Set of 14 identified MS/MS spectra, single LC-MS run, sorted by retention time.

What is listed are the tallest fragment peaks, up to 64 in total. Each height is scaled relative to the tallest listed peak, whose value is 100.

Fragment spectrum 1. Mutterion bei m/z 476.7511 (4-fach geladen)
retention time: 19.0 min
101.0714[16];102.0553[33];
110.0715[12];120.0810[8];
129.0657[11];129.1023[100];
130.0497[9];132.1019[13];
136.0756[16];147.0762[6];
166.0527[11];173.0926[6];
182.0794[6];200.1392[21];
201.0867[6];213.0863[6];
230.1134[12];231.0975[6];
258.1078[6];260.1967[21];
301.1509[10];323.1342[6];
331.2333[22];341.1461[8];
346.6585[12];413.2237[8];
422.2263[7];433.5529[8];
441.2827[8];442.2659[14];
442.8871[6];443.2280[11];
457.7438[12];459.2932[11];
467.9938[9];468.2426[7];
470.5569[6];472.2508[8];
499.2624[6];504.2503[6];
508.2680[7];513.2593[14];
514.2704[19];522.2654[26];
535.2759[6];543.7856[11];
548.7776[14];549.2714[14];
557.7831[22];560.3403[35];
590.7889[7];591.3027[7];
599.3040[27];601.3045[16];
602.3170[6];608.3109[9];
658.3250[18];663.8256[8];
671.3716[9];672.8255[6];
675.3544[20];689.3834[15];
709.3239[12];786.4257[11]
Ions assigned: 132.10 (y1 +L) | 260.20 (y2 +K) | 331.23 (y3 +A) | 459.29 (y4 +Q) | 560.34 (y5 +T) | 689.38 (y6 +E) | 514.27 (b5) | 601.30 (b6 +S) | 658.33 (b7 +G) | 786.43 (b8 +K) | 422.23 (b9^2 +G) | 457.74 (b10^2 +A) | 522.27 (b11^2 +E) | 557.78 (b12^2 +A) | 608.31 (b13^2 +T) | 672.83 (b14^2 +E) | 441.28 (y4-18) | 442.27 (y4-17) | 671.37 (y6-18) | 413.22 (b9-18^2) | 513.26 (b11-18^2) | 548.78 (b12-18^2) | 549.27 (b12-17^2) | 599.30 (b13-18^2) | 663.83 (b14-18^2) | 101.07 (a1) | 472.25 (p-18^4) | 129.07 (internal GA) | 173.09 (internal AT) | 200.14 (internal AK) | 201.09 (internal AE) | 213.09 (internal TE-18) | 230.11 (internal TQ) | 231.10 (internal TE) | 258.11 (internal GAE) | 301.15 (internal TQA) | 102.06 (imm. E)
Plausible peptides:
  QRASASGKGAEATETQAKL [95%]
Modified residues: none; Monoisotopic mass: 1902.9759 Da; Protein's organism: Homo sapiens; Precursor neutral mass: 1902.975 Da

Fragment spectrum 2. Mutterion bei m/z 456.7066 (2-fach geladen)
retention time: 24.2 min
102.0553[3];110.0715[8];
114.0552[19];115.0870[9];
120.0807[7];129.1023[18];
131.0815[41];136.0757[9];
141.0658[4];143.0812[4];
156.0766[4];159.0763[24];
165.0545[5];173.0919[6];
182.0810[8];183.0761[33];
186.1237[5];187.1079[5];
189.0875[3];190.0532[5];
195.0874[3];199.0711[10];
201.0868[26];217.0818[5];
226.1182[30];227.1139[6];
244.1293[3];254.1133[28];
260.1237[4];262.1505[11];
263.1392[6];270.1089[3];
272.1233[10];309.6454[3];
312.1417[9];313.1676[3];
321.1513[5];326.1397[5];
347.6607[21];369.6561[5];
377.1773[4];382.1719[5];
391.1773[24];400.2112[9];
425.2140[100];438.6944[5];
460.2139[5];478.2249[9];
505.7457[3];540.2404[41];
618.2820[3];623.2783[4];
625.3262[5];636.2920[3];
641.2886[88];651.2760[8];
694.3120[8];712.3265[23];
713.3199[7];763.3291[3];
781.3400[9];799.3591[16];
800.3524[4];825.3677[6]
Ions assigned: 182.08 (y1 +Y) | 425.21 (y3 +SR) | 540.24 (y4 +D) | 641.29 (y5 +T) | 321.15 (y5^2) | 712.33 (y6 +A) | 799.36 (y7 +S) | 114.06 (b1 +(+42.01)-A) | 201.09 (b2 +S) | 272.12 (b3 +A) | 623.28 (y5-18) | 312.14 (y5-18^2) | 694.31 (y6-18) | 347.66 (y6-18^2) | 781.34 (y7-18) | 391.18 (y7-18^2) | 183.08 (b2-18) | 254.11 (b3-18) | 713.32 (b7-18) | 173.09 (a2) | 244.13 (a3) | 131.08 (internal SA-28) | 141.07 (internal SA-18) | 159.08 (internal SA) | 189.09 (internal TD-28) | 199.07 (internal TD-18) | 217.08 (internal TD) | 260.12 (internal SAT) | 460.21 (internal TDSR) | 136.08 (imm. Y)
Plausible peptides:
  (+42.01)-ASATDSRY [99%]
Modified residues: acetylation on the N-terminus; Monoisotopic mass: 911.3985 Da; Protein's organism: Homo sapiens; Precursor neutral mass: 911.399 Da

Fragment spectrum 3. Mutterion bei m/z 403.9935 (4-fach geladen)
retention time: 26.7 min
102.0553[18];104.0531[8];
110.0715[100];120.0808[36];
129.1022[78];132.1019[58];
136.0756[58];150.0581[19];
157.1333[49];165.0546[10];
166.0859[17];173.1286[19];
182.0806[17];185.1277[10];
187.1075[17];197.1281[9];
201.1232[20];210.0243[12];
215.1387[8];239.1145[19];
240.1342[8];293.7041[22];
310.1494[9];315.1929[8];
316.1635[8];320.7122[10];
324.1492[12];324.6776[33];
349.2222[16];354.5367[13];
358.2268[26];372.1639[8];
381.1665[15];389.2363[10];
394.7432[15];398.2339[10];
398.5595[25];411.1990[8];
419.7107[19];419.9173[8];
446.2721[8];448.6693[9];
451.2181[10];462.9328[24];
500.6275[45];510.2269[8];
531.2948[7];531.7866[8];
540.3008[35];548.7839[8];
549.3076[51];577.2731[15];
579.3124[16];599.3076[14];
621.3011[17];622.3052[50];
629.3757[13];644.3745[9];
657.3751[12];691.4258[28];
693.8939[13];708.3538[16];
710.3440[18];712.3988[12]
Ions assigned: 182.08 (y1 +Y) | 691.43 (y5) | 394.74 (y6^2 +P) | 629.38 (y10^2) | 419.92 (y10^3) | 315.19 (y10^4) | 693.89 (y11^2 +E) | 462.93 (y11^3) | 500.63 (y12^3 +I) | 712.40 (b6) | 102.06 (imm. E) | 136.08 (imm. Y)
Plausible peptides:
  IIEARELPPKKRY [99%]
Modified residues: none; Monoisotopic mass: 1611.9461 Da; Protein's organism: Homo sapiens; Precursor neutral mass: 1611.945 Da

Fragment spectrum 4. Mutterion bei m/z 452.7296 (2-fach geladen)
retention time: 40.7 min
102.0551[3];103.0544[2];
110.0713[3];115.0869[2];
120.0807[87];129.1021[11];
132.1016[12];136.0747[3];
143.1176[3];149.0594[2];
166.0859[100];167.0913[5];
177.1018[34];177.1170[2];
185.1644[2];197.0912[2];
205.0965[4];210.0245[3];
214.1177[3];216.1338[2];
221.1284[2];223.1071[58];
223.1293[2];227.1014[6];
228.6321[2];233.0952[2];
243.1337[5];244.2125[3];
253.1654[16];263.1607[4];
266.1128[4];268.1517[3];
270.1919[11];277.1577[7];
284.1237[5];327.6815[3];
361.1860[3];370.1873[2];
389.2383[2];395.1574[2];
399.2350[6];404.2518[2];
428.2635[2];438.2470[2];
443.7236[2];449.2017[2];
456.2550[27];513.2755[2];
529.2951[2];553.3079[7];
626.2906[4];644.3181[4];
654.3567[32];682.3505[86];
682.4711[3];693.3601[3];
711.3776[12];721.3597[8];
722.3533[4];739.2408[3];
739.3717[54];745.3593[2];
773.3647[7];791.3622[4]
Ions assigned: 166.09 (y1 +F) | 223.11 (y2 +G) | 449.20 (y4 +PE) | 791.36 (y7 +REG) | 270.19 (b2 +LR) | 399.24 (b3 +E) | 456.26 (b4 +G) | 228.63 (b4^2) | 553.31 (b5 +P) | 277.16 (b5^2) | 682.35 (b6 +E) | 739.37 (b7 +G) | 370.19 (b7^2) | 205.10 (y2-18) | 253.17 (b2-17) | 438.25 (b4-18) | 268.15 (b5-18^2) | 721.36 (b7-18) | 361.19 (b7-18^2) | 428.26 (a4) | 654.36 (a6) | 711.38 (a7) | 443.72 (p-18^2) | 227.10 (internal PE) | 266.11 (internal EGP-18) | 284.12 (internal EGP) | 102.06 (imm. E) | 120.08 (imm. F) | 167.09 (y1 iso1)
Plausible peptides:
  LREGPEGF [99%]
Modified residues: none; Monoisotopic mass: 903.4450 Da; Protein's organism: Homo sapiens; Precursor neutral mass: 903.445 Da

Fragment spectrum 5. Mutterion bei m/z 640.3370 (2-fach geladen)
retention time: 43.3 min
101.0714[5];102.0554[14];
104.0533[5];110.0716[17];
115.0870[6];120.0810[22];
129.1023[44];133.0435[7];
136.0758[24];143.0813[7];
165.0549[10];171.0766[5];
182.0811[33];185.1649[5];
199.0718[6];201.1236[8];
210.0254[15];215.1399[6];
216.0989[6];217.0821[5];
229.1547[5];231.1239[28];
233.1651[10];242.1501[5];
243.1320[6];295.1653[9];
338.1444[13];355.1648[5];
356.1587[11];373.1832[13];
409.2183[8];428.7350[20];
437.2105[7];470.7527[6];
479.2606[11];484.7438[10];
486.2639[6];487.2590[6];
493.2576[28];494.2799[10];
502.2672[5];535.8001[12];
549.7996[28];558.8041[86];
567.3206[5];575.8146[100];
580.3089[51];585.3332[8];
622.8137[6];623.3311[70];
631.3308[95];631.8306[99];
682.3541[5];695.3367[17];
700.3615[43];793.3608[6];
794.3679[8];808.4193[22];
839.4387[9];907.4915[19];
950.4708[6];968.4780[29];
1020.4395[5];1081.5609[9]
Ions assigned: 182.08 (y1 +Y) | 295.17 (y2 +L) | 580.31 (y4 +RE) | 695.34 (y5 +D) | 808.42 (y6 +I) | 907.49 (y7 +V) | 575.81 (y9^2 +SR) | 217.08 (b2 +ES) | 373.18 (b3 +R) | 585.33 (b5 +VI) | 700.36 (b6 +D) | 428.74 (b7^2 +R) | 493.26 (b8^2 +E) | 549.80 (b9^2 +L) | 199.07 (b2-18) | 356.16 (b3-17) | 567.32 (b5-18) | 682.35 (b6-18) | 839.44 (b7-17) | 968.48 (b8-17) | 484.74 (b8-17^2) | 1081.56 (b9-17) | 102.06 (a1) | 631.33 (p-18^2) | 215.14 (internal EL-28) | 243.13 (internal EL) | 136.08 (imm. Y) | 631.83 (p-18^2 iso1)
Plausible peptides:
  ESRVIDRELY [99%]
Modified residues: none; Monoisotopic mass: 1278.6568 Da; Protein's organism: Homo sapiens; Precursor neutral mass: 1278.659 Da

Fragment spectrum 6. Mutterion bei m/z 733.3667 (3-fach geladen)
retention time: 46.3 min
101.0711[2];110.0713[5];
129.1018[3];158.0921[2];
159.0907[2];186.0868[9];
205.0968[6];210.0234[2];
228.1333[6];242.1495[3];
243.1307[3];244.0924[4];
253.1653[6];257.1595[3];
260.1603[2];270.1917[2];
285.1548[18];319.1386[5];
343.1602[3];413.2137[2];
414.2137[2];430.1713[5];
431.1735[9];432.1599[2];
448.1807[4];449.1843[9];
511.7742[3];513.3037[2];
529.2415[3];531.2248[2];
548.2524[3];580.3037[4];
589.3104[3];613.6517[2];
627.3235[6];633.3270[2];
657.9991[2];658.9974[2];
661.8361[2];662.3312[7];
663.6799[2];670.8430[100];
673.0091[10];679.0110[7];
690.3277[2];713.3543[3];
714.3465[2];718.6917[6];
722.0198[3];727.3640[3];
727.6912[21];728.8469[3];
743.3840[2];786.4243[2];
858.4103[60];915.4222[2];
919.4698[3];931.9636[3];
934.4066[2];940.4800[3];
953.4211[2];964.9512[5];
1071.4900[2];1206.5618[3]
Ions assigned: 319.14 (y2 +HY) | 1071.49 (y8) | 670.84 (y10^2 +LR) | 915.42 (y14^2) | 964.95 (y15^2 +V) | 270.19 (b2 +IR) | 743.38 (b6) | 858.41 (b7 +D) | 940.48 (b15^2) | 661.84 (y10-18^2) | 662.33 (y10-17^2) | 253.17 (b2-17) | 931.96 (b15-17^2) | 727.36 (p-18^3) | 727.69 (p-17^3) | 101.07 (imm. Q) | 110.07 (imm. H)
Plausible peptides:
  IRVNMEDLREQTHTRHY [90%]
Modified residues: none; Monoisotopic mass: 2197.0811 Da; Precursor neutral mass: 2197.078 Da

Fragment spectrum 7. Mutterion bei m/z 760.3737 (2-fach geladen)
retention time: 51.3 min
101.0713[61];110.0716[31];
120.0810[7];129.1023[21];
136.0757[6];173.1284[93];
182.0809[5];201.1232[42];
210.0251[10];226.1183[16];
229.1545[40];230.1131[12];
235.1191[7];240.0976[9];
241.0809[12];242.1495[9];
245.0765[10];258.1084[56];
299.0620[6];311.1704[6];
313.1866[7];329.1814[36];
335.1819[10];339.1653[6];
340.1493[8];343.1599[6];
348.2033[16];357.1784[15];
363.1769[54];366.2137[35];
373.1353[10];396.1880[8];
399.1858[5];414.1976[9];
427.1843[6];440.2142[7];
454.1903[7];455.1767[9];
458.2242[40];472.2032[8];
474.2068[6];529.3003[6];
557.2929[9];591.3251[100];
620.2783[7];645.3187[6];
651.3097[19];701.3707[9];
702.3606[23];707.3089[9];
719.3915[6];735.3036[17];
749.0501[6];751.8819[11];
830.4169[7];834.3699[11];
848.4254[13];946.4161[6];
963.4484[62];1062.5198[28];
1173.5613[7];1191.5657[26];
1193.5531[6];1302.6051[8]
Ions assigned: 229.15 (y2 +PL) | 366.21 (y3 +H) | 591.33 (y5 +PQ) | 848.43 (y7 +EQ) | 963.45 (y8 +D) | 1062.52 (y9 +V) | 1191.57 (y10 +E) | 201.12 (b2 +SL) | 329.18 (b3 +Q) | 458.22 (b4 +E) | 557.29 (b5 +V) | 348.20 (y3-18) | 702.36 (y6-17) | 830.42 (y7-18) | 1173.56 (y10-18) | 1302.61 (y11-17) | 651.31 (y11-18^2) | 311.17 (b3-18) | 440.21 (b4-18) | 173.13 (a2) | 529.30 (a5) | 226.12 (internal QP) | 230.11 (internal QE-28) | 235.12 (internal HP) | 240.10 (internal QE-18) | 242.15 (internal LQ) | 245.08 (internal DE) | 258.11 (internal QE) | 339.17 (internal QEV-18) | 357.18 (internal QEV) | 363.18 (internal PQH) | 373.14 (internal DEQ) | 472.20 (internal QEVD) | 101.07 (imm. Q) | 110.07 (imm. H)
Plausible peptides:
  SLQEVDEQPQHPL [99%]
Modified residues: none; Monoisotopic mass: 1518.7314 Da; Protein's organism: Homo sapiens; Precursor neutral mass: 1518.733 Da

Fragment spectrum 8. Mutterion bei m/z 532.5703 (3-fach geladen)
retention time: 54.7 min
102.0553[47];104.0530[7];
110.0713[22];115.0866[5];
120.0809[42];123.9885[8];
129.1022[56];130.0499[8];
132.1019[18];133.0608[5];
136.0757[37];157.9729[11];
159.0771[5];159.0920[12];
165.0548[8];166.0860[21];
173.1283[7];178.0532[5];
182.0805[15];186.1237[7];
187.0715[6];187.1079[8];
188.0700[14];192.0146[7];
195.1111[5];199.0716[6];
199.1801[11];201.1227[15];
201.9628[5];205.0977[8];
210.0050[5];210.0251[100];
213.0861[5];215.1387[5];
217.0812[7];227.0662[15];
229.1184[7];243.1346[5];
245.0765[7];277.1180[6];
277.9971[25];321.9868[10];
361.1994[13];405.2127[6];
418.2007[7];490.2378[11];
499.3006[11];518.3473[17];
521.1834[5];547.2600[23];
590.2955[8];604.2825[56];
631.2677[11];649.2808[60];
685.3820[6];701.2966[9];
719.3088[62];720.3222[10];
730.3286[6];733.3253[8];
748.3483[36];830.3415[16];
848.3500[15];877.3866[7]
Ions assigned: 205.10 (y1 +W) | 361.20 (y2 +R) | 490.24 (y3 +E) | 547.26 (y4 +G) | 604.28 (y5 +G) | 719.31 (y6 +D) | 848.35 (y7 +E) | 405.21 (b3 +KFE) | 649.28 (b5 +ED) | 748.35 (b6 +V) | 877.39 (b7 +E) | 701.30 (y6-18) | 830.34 (y7-18) | 631.27 (b5-18) | 521.18 (internal FEED) | 102.06 (imm. E) | 120.08 (imm. F) | 159.09 (imm. W)
Plausible peptides:
  KFEEDVEDGGERW [99%]
Modified residues: none; Monoisotopic mass: 1594.6900 Da; Precursor neutral mass: 1594.689 Da

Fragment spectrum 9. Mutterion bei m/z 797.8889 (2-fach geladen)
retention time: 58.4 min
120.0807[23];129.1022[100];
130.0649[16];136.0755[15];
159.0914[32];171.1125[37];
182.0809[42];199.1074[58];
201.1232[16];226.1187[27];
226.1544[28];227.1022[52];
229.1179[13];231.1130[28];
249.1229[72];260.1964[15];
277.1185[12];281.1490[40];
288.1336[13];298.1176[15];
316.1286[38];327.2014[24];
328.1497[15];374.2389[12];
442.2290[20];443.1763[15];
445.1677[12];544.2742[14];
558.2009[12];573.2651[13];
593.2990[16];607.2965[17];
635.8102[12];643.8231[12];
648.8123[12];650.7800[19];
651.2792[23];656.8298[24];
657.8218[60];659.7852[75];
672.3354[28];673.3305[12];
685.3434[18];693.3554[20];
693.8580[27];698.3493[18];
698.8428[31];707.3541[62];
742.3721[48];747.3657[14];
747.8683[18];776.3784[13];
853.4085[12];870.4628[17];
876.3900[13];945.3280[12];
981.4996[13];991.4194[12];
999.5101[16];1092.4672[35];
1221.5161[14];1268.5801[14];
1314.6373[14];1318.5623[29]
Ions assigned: 182.08 (y1 +Y) | 281.15 (y2 +V) | 853.41 (y6) | 1268.58 (y11) | 698.84 (y12^2 +K) | 747.37 (y13^2 +P) | 199.11 (b2 +TP) | 327.20 (b3 +K) | 442.23 (b4 +D) | 742.37 (b8) | 870.46 (b9 +K) | 999.51 (b10 +E) | 593.30 (b11^2 +W) | 1314.64 (b12 +E) | 657.82 (b12^2) | 707.35 (b13^2 +V) | 981.50 (b10-18) | 648.81 (b12-18^2) | 698.35 (b13-18^2) | 171.11 (a2) | 445.17 (internal EWE) | 573.27 (internal KEWE) | 136.08 (imm. Y) | 159.09 (imm. W) | 747.87 (y13^2 iso1)
Plausible peptides:
  TPKDGSGVKEWEVY [99%]
Modified residues: none; Monoisotopic mass: 1593.7675 Da; Protein's organism: Homo sapiens; Precursor neutral mass: 1593.763 Da
Likely co-fragmented peptide: EFPETDDEEENKL, charge 2, m/z 797.84; its peaks: 260.20 (y2) | 277.12 (b2) | 374.24 (y3) | 876.39 (y7) | 991.42 (y8) | 1092.47 (y9) | 1221.52 (y10) | 1318.56 (y11)

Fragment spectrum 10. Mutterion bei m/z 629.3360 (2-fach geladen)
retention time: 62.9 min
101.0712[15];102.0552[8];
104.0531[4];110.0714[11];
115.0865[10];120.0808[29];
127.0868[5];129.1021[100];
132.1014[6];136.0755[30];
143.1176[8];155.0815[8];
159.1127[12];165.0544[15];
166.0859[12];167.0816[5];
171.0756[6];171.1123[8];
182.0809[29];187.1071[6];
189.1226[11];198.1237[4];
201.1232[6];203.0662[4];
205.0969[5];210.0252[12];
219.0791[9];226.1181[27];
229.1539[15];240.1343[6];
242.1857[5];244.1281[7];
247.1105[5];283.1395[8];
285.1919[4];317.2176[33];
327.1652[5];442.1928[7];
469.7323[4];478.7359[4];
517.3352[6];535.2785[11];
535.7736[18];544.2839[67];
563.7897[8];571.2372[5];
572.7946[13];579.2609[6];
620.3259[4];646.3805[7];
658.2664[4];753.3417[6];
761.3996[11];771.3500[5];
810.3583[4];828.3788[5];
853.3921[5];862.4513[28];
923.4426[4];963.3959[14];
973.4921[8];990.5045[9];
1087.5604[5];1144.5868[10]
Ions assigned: 132.10 (y1 +L) | 189.12 (y2 +G) | 317.22 (y3 +K) | 517.34 (y5 +SI) | 646.38 (y6 +E) | 761.40 (y7 +D) | 862.45 (y8 +T) | 990.50 (y9 +Q) | 1087.56 (y10 +P) | 544.28 (y10^2) | 1144.59 (y11 +G) | 572.79 (y11^2) | 171.11 (b2 +LG) | 828.38 (b8) | 535.28 (b10^2 +IK) | 563.79 (b11^2 +G) | 535.77 (y10-17^2) | 810.36 (b8-18) | 923.44 (b9-18) | 143.12 (a2) | 620.33 (p-18^2) | 283.14 (internal GPQ) | 327.17 (internal PQT) | 442.19 (internal PQTD) | 571.24 (internal PQTDE) | 658.27 (internal PQTDES) | 101.07 (imm. Q) | 102.06 (imm. E)
Plausible peptides:
  LGPQTDESIKGL [99%]
Modified residues: none; Monoisotopic mass: 1256.6612 Da; Protein's organism: Homo sapiens; Precursor neutral mass: 1256.657 Da

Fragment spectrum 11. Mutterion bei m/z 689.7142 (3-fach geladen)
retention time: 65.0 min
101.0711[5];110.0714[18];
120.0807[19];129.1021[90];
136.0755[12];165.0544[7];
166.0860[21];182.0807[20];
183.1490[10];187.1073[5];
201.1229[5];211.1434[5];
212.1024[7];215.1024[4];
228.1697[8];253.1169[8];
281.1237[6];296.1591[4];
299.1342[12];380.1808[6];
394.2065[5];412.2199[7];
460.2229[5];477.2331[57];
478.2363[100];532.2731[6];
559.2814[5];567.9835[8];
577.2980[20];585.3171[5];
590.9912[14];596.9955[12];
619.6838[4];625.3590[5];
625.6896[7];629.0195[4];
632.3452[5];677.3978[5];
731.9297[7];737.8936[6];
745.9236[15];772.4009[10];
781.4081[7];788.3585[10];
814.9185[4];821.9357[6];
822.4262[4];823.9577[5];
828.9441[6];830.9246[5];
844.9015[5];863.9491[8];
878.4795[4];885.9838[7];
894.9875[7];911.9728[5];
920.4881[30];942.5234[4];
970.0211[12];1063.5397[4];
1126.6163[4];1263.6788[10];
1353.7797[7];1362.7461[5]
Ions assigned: 166.09 (y1 +F) | 577.30 (y5) | 863.95 (y16^2) | 920.49 (y17^2 +I) | 970.02 (y18^2 +V) | 228.17 (b2 +KV) | 1353.78 (b13) | 677.40 (b13^2) | 745.92 (b14^2 +H) | 894.99 (b17^2 +PNS) | 559.28 (y5-18) | 911.97 (y17-17^2) | 211.14 (b2-17) | 885.98 (b17-18^2) | 942.52 (b18-18^2) | 281.12 (internal PNS-18) | 299.13 (internal PNS) | 412.22 (internal PNSI) | 101.07 (imm. Q) | 110.07 (imm. H) | 120.08 (imm. F)
Plausible peptides:
  KVIVTRESGLQAAHPNSIF [90%]
Modified residues: none; Monoisotopic mass: 2066.1273 Da; Protein's organism: Homo sapiens; Precursor neutral mass: 2066.121 Da

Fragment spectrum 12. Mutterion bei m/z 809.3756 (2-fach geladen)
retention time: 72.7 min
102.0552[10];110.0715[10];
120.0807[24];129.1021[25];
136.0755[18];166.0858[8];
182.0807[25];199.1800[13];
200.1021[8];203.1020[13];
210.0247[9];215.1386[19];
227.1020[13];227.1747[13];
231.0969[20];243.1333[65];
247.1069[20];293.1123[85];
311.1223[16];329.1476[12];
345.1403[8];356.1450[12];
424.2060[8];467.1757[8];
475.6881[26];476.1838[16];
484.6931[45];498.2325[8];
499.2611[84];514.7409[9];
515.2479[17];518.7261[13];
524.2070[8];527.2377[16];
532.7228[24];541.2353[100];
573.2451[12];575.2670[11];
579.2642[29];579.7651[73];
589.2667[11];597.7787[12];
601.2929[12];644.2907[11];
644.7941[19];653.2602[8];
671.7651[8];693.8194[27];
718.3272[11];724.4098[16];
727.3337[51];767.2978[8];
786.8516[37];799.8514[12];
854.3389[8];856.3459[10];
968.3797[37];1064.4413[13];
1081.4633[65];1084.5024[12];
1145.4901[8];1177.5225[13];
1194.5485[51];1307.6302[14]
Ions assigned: 182.08 (y1 +Y) | 311.12 (y2 +E) | 424.21 (y3 +I) | 653.26 (b6) | 767.30 (b7 +N) | 854.34 (b8 +S) | 968.38 (b9 +N) | 484.69 (b9^2) | 1081.46 (b10 +L) | 541.24 (b10^2) | 1194.55 (b11 +L) | 597.78 (b11^2) | 1307.63 (b12 +I) | 293.11 (y2-18) | 475.69 (b9-18^2) | 476.18 (b9-17^2) | 1064.44 (b10-17) | 532.72 (b10-17^2) | 1177.52 (b11-17) | 589.27 (b11-17^2) | 199.18 (internal LL-28) | 215.14 (internal IE-28) | 227.17 (internal LL) | 243.13 (internal IE) | 102.06 (imm. E) | 110.07 (imm. H) | 136.08 (imm. Y)
Plausible peptides:
  NSAHDQNSNLLIEY [99%]
Modified residues: none; Monoisotopic mass: 1616.7431 Da; Protein's organism: Homo sapiens; Precursor neutral mass: 1616.737 Da

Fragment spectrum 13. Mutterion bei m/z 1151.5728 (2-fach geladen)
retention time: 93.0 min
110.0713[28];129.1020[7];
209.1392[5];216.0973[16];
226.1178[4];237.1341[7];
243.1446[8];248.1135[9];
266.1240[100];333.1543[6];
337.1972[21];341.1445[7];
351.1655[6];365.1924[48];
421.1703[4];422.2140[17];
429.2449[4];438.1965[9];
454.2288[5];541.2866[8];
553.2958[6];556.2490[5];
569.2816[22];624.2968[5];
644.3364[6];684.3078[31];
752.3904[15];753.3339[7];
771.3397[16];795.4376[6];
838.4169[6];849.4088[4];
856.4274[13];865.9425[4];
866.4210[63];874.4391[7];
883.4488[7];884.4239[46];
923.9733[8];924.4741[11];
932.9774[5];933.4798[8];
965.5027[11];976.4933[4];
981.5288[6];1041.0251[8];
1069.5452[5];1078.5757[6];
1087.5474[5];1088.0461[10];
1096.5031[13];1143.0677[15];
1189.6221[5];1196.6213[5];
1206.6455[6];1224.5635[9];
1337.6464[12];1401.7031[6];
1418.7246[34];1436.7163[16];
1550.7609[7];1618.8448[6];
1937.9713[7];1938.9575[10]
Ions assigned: 351.17 (y3 +QGF) | 438.20 (y4 +S) | 624.30 (y6 +SV) | 752.39 (y7 +K) | 965.50 (y9 +VN) | 1206.65 (y11 +QL) | 1418.72 (y13 +PD) | 1618.84 (y15 +SL) | 1937.97 (y18 +GFD) | 1087.55 (y20^2 +HV) | 266.12 (b3 +AGH) | 365.19 (b4 +V) | 422.21 (b5 +G) | 569.28 (b6 +F) | 684.31 (b7 +D) | 771.34 (b8 +S) | 884.42 (b9 +L) | 1096.50 (b11 +PD) | 1224.56 (b12 +Q) | 1337.65 (b13 +L) | 1436.72 (b14 +V) | 1550.76 (b15 +N) | 883.45 (b17^2 +KS) | 932.98 (b18^2 +V) | 976.49 (b19^2 +S) | 333.15 (y3-18) | 421.17 (y4-17) | 849.41 (y8-17) | 1189.62 (y11-17) | 1401.70 (y13-17) | 248.11 (b3-18) | 753.33 (b8-18) | 874.44 (b17-18^2) | 923.97 (b18-18^2) | 924.47 (b18-17^2) | 337.20 (a4) | 541.29 (a6) | 856.43 (a9) | 1143.07 (p-17^2) | 209.14 (internal HV-28) | 216.10 (internal SQ) | 237.13 (internal HV) | 243.14 (internal NK) | 341.14 (internal PDQ) | 429.24 (internal VNKS) | 454.23 (internal LPDQ) | 553.30 (internal PDQLV) | 110.07 (imm. H) | 933.48 (b18^2 iso1) | 1088.05 (y20^2 iso1)
Plausible peptides:
  AGHVGFDSLPDQLVNKSVSQGF [99%]
Modified residues: none; Monoisotopic mass: 2301.1390 Da; Protein's organism: Homo sapiens; Precursor neutral mass: 2301.131 Da

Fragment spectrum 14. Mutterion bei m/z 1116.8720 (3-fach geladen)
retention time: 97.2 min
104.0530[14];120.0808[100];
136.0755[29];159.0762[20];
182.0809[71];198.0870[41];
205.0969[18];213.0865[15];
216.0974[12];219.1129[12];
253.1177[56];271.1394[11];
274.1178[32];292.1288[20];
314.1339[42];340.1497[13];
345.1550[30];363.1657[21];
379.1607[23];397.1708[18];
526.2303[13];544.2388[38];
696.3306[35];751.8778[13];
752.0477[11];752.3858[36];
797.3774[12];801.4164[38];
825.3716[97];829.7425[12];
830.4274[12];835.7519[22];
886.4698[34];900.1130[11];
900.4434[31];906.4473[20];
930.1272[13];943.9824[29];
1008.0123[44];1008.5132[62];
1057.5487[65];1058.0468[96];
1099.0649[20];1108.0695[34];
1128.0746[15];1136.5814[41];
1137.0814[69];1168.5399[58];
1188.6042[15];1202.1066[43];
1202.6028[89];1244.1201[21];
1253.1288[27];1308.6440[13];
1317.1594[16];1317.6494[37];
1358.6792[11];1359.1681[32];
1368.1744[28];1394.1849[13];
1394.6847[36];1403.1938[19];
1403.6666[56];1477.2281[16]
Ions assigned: 182.08 (y1 +Y) | 253.12 (y2 +A) | 340.15 (y3 +S) | 397.17 (y4 +G) | 544.24 (y5 +F) | 696.33 (b7) | 825.37 (b8 +E) | 751.88 (b14^2) | 801.42 (b15^2 +V) | 886.47 (b17^2 +GL) | 943.98 (b18^2 +D) | 1008.01 (b19^2 +Q) | 1057.55 (b20^2 +V) | 1108.07 (b21^2 +T) | 1136.58 (b22^2 +G) | 1202.11 (b23^2 +M) | 1403.19 (b27^2) | 379.16 (y4-18) | 526.23 (y5-18) | 1099.06 (b21-18^2) | 1128.07 (b22-17^2) | 1244.12 (b24-17^2) | 1359.17 (b26-17^2) | 1394.18 (b27-18^2) | 1394.68 (b27-17^2) | 797.38 (a8) | 159.08 (internal TG) | 198.09 (internal GSA-18) | 205.10 (internal FG) | 216.10 (internal GSA) | 219.11 (internal AF) | 274.12 (internal FGS-18) | 292.13 (internal FGS) | 363.17 (internal AFGS) | 104.05 (imm. M) | 120.08 (imm. F) | 136.08 (imm. Y) | 1008.51 (b19^2 iso1) | 1058.05 (b20^2 iso1) | 1137.08 (b22^2 iso1) | 1202.60 (b23^2 iso1)
Plausible peptides:
  DSVSGLHEPPVDRIVGLDQVTGMTETAFGSAY [99%]
Modified residues: none; Monoisotopic mass: 3347.5980 Da; Precursor neutral mass: 3347.594 Da

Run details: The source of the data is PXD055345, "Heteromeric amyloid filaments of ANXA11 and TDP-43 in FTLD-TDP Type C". Sample origin: Homo sapiens. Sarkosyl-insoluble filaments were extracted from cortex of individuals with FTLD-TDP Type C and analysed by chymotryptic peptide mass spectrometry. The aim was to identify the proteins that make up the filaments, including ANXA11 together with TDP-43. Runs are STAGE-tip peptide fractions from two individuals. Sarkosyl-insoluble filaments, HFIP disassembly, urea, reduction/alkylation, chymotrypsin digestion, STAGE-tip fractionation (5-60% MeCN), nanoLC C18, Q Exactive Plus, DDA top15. Sample conditions: material: prefrontal cortex, sarkosyl-insoluble filament extract; clinical group: FTLD-TDP type C; extract: sarkosyl-insoluble, chymotrypsin digest; fraction: 1. Protease used: chymotrypsin. Acquisition details: instrument Q Exactive Plus, fragmentation HCD.